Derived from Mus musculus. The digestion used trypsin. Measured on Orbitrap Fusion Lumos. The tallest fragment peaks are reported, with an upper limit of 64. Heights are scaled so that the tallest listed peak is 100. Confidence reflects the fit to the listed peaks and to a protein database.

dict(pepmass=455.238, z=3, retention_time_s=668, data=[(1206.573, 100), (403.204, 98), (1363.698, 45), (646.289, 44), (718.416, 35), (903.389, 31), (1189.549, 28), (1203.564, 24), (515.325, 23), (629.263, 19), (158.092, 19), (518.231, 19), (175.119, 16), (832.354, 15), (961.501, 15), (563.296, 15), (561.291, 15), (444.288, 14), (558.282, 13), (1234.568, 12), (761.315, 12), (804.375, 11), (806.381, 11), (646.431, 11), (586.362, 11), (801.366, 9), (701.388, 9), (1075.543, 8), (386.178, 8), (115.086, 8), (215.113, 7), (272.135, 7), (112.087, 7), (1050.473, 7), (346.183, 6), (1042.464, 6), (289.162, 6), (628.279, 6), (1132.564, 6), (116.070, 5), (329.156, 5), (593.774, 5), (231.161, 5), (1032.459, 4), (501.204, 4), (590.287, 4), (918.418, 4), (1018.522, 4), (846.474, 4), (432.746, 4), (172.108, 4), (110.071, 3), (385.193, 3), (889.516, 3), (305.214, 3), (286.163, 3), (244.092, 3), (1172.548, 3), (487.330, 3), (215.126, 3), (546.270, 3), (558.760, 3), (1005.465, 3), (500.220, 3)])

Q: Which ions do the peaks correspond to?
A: 175.119 y1 +R; 289.162 y3 +GG; 346.183 y4 +G; 403.204 y5 +G; 518.231 y6 +N[Deamidated]; 646.289 y7 +Q; 761.315 y8 +D; 832.354 y9 +A; 903.389 y10 +A; 231.161 b1++ +[TMTpro]-R; 718.416 b4 +AAD; 846.474 b5 +Q; 961.501 b6 +N[Deamidated]; 1018.522 b7 +G; 1075.543 b8 +G; 1132.564 b9 +G; 158.092 y1-NH3; 215.113 y2-NH3; 272.135 y3-NH3; 329.156 y4-NH3; 386.178 y5-NH3; 501.204 y6-NH3; 629.263 y7-NH3; 515.325 b2-NH3; 586.362 b3-NH3; 701.388 b4-NH3; 1363.698 precursor; 244.092 int(DQ); 112.087 immonium R-NH3; 305.214 intact tag

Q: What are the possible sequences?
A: [TMTpro]-RAADQN[Deamidated]GGGGR
How sure: very high, 99%

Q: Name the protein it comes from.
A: Derlin-1 (Derl1, Q99J56), residues 229 to 239.